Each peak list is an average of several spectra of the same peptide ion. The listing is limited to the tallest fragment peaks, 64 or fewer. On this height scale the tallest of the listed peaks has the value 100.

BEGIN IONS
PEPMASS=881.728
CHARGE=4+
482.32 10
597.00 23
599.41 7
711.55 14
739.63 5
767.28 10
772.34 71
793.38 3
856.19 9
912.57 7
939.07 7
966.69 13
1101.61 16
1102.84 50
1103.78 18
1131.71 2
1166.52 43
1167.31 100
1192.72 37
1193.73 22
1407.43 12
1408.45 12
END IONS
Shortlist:
1. (itraq8)-YC(cam)PHALINM(ox)ISNPVNSTVPIAAEIFK(itraq8), 0.60
Fragment assignments: 711.55 -> y3 | 1192.72 -> y8 | 597.00 -> y8++ | 767.28 -> b10++ | 1166.52 -> b18++ | 1407.43 -> b23++ | 1131.71 -> a7 | 1193.73 -> y8 iso1

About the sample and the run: The material is from Arabidopsis thaliana. The spectra were recorded with CID fragmentation. Fragments were measured at unit resolution, so match them within 0.5 m/z.